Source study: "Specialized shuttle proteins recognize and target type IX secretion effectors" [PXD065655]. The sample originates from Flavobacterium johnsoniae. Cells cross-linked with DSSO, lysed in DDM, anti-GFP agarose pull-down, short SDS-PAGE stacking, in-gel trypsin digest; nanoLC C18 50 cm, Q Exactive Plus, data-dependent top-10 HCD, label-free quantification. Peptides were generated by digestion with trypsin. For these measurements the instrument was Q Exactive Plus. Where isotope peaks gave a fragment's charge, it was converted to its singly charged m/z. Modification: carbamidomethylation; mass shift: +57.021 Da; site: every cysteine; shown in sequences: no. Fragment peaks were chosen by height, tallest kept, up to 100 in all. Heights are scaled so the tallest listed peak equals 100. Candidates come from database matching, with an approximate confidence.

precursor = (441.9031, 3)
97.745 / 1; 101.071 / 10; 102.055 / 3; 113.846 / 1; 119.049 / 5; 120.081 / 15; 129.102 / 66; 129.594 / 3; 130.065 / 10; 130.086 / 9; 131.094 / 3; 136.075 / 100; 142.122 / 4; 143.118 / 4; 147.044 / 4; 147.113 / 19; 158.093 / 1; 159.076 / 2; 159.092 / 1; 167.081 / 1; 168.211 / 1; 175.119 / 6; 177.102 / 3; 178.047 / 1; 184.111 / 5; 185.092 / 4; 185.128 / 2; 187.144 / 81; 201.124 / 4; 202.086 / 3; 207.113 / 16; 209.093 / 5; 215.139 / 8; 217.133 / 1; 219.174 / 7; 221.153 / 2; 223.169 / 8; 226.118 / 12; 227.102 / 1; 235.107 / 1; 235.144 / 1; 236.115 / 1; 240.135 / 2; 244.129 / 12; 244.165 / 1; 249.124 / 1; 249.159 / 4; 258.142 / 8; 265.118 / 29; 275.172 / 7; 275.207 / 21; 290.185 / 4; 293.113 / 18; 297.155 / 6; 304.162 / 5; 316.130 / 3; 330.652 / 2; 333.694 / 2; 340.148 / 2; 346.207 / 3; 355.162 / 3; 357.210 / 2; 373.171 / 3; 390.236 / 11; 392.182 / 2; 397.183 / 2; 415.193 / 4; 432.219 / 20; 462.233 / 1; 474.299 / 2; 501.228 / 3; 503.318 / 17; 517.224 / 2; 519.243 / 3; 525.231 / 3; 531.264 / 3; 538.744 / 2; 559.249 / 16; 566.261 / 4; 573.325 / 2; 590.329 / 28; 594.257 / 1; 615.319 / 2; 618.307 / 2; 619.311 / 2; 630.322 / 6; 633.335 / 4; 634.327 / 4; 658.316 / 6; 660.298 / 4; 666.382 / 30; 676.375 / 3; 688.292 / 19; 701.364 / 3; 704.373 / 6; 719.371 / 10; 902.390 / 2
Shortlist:
1. DKEWVYIDKK, very strong
Modifications: none
Formula: C62H94N14O18
Calculated monoisotopic mass: 1322.6871 Da
Mass error: +0.3 ppm
Share of listed intensity explained: 43%
Bonds covered: 8 of 9
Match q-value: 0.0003
Measured neutral mass: 1322.687 Da
Stretches of unproven order: D1-K2
Interpreted peaks: Imm-Y = 136.08 | y1-H2O = 129.10 | y5 = 666.38 | y2 = 275.21 | y1 = 147.11 | y4 = 503.32 | b4 = 559.25 | b2 = 244.13 | b2-H2O = 226.12 | y3 = 390.24 | y1-NH3 = 130.09 | b5 = 658.32 | a5 = 630.32 | b3 = 373.17 | Imm-E = 102.06 | b3-H2O = 355.16 | y2-NH3++ = 129.59 | y5++ = 333.69 | int. YID = 392.18 | int. IDK = 357.21 | b2-NH3 = 227.10 | Imm-W = 159.09